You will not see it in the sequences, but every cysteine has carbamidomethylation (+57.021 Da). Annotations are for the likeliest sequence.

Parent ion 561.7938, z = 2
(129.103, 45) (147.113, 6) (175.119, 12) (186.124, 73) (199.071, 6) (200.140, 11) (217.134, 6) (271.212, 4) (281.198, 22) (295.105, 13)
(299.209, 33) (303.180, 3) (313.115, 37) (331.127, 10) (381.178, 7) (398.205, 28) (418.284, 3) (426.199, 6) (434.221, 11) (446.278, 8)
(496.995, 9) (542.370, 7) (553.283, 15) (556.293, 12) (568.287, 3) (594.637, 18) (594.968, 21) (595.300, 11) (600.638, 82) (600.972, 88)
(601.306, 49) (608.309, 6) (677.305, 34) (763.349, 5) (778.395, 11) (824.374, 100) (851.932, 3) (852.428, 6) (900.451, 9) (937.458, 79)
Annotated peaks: 175.119 y1+, 303.180 y2+, 434.221 y3+, 677.305 y5+, 824.374 y6+, 937.458 y7+, 186.124 b2+, 299.209 b3+, 446.278 b4+, 281.198 b3-H2O+, 271.212 a3+, 418.284 a4+, 553.283 precursor-NH3++
Peptide call: GKIFNEMQR
Reliability: 99%
Formula: C48H79N15O14S | Calculated monoisotopic mass: 1121.5652 Da | Precursor mass error: +7.0 ppm | Intensity explained: 43% | Bond coverage: 6 of 8 | Protein: U6 snRNA (guanine-N(2))-methyltransferase THUMPD2 (THUMPD2, Q9BTF0) | Location: 88-96 | Measured neutral mass: 1121.573 Da | Residues the ladder does not order: G1-K2, N5-E6

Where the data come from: Sample species: Homo sapiens. Proteolysis was carried out with trypsin. The experiment used HCD for fragmentation.